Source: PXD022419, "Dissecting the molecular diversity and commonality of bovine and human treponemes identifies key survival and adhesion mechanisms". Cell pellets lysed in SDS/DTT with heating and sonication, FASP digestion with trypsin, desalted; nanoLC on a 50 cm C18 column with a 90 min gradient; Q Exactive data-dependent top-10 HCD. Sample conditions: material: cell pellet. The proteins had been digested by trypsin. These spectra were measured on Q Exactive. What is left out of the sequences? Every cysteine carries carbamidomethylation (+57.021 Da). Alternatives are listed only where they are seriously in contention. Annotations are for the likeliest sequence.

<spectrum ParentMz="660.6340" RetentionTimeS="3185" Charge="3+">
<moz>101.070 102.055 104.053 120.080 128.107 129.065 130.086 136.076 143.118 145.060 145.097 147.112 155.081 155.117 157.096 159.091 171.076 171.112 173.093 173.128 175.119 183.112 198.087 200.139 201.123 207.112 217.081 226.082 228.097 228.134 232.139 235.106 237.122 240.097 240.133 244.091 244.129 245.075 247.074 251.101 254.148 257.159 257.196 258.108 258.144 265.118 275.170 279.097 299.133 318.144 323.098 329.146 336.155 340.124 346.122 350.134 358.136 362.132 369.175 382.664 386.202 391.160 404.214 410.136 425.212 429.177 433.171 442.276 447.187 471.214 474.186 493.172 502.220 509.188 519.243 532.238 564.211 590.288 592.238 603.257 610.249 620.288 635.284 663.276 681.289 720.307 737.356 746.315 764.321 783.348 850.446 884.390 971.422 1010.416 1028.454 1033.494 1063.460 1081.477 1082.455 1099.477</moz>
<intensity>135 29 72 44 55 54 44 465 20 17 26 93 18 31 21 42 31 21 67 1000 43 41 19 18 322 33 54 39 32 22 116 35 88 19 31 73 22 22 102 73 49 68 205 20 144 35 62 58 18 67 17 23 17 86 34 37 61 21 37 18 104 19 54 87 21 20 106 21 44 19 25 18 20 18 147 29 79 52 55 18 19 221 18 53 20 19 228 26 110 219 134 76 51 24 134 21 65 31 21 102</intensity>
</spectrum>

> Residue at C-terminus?
Residue: lysine (K).

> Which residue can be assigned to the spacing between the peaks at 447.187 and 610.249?
Spacing 163.062 -> tyrosine (Y), residue mass 163.063.

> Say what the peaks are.
  101.070 immonium Q
  102.055 immonium E
  104.053 immonium M
  129.065 int AG
  130.086 y1-NH3
  136.076 immonium Y
  143.118 int VA-CO
  145.060 int GS
  145.097 int AT-CO
  147.112 y1
  155.081 int AT-H2O
  171.112 int VA
  173.093 int AT
  173.128 a2
  183.112 b2-H2O
  201.123 b2
  207.112 int YA-CO
  217.081 int TD
  228.134 int VAG
  235.106 int YA
  237.122 int TY-CO
  240.097 int EQ-H2O
  245.075 int DE
  247.074 int MD
  251.101 int DY-CO
  257.159 y2-H2O
  258.108 int EQ
  258.144 y2-NH3
  265.118 int TY
  275.170 y2
  279.097 int DY
  318.144 int YAT-H2O
  336.155 int YAT
  346.122 int TDE
  350.134 int DYA
  386.202 y3-H2O
  404.214 y3
  410.136 int MDY
  429.177 b4-H2O
  447.187 b4
  502.220 y4-NH3
  509.188 int YTDE
  519.243 y4
  592.238 b5-H2O
  603.257 y5-NH3
  610.249 b5
  620.288 y5
  663.276 b6-H2O
  681.289 b6
  764.321 b7-H2O
  783.348 y6
  884.390 y7
  971.422 y8
  1028.454 y9
  1081.477 y10-H2O
  1082.455 y10-NH3
  1099.477 y10

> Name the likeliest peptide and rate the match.
TVMDYATVAGSTYTDEQK (99%)
Further peaks fit a co-eluting peptide: ENNLIFAATDGR/2 at m/z 660.83, with y1 175.119, y2 232.139, b2 244.091, b3 358.136, b4 471.214, y6 590.288, y7 737.356